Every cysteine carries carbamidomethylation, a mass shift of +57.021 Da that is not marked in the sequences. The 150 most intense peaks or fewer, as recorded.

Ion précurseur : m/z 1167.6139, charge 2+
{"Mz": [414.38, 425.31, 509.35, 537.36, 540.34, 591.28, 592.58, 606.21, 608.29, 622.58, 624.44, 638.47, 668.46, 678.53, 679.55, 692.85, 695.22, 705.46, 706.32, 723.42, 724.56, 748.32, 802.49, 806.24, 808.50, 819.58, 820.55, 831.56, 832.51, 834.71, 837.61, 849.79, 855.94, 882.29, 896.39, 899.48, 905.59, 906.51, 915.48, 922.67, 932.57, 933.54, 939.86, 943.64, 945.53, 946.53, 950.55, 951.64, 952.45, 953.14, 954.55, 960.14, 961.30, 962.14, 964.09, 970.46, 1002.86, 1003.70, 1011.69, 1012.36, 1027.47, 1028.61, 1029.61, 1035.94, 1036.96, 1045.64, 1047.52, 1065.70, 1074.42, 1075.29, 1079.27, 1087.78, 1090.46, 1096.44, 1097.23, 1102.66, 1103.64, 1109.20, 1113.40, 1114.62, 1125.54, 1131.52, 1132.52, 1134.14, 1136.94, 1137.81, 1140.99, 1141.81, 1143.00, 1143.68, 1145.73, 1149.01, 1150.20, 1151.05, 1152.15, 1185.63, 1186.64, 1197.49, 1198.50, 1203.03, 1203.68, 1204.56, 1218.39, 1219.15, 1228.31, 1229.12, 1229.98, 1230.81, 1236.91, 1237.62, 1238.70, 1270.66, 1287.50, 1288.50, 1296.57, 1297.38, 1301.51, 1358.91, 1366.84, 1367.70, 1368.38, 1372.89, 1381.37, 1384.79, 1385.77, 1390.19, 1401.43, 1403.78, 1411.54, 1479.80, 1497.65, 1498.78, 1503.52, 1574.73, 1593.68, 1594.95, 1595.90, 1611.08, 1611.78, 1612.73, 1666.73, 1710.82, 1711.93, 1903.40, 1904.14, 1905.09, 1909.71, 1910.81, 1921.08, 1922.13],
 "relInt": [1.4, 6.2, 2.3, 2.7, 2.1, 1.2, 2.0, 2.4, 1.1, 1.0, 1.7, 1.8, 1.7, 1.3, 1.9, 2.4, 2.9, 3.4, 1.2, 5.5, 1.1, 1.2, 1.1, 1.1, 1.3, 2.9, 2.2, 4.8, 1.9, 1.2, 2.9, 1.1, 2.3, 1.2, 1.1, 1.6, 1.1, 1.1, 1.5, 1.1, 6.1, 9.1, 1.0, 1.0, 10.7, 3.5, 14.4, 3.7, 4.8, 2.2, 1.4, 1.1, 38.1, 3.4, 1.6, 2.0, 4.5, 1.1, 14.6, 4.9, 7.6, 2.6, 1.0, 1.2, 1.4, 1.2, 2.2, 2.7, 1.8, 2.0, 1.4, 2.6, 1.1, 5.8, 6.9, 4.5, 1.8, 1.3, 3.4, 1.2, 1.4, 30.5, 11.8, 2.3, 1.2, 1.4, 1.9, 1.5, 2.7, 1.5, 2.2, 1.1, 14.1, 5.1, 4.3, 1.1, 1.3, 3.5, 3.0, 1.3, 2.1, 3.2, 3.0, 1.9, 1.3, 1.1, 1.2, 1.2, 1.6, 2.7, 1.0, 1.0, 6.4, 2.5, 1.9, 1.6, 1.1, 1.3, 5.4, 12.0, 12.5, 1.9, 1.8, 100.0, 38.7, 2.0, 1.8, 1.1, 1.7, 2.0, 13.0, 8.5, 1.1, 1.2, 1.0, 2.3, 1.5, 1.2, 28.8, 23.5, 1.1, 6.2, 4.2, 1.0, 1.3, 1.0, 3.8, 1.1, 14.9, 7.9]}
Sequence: AAGITPLVNLPGVGENYQDHIR
Reliability: 0.99
Modified residues: none
Molecular formula: C103H164N30O32
Intensity explained: 66%
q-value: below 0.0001
Stretches of unproven order: A1-I4, P6-L7, G12-V13, G14-E15, Y17-Q18, H20-R22
Annotated peaks: [(1384.79, "y12"), (1385.77, "y12 M+1"), (961.30, "y17++"), (1131.52, "y9"), (1611.78, "y14"), (1612.73, "y14 M+1"), (1921.08, "y17"), (1011.69, "y18++"), (950.55, "b10"), (1497.65, "y13"), (1367.70, "y12-NH3"), (1132.52, "y9 M+1"), (945.53, "y7"), (933.54, "b10-NH3"), (1498.78, "y13 M+1"), (1922.13, "y17 M+1"), (1287.50, "y11"), (1710.82, "y15"), (425.31, "y3"), (932.57, "b10-H2O"), (723.42, "b8"), (831.56, "y6"), (1711.93, "y15 M+1"), (951.64, "b10 M+1"), (946.53, "y7 M+1"), (705.46, "b8-H2O"), (1113.40, "y9-H2O"), (819.58, "b9-H2O"), (837.61, "b9"), (1288.50, "y11 M+1"), (692.85, "y12++"), (606.21, "b7-H2O"), (855.94, "y15++"), (1047.52, "b11"), (1203.68, "b13"), (540.34, "y4"), (1479.80, "y13-H2O"), (832.51, "y6 M+1"), (706.32, "b8-H2O M+1"), (724.56, "b8 M+1")]

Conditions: The sample was sourced from Verticillium longisporum. Recorded for this sample: strain: Vl43; material: culture supernatant (exoproteome); medium: simulated xylem medium; time: 4 days in test medium after 4 days pre-culture. Protease for the digest: trypsin. The mass spectrometer used was LTQ Orbitrap Velos, with CID as the fragmentation method. MS2 resolution: low (0.5 m/z tolerance).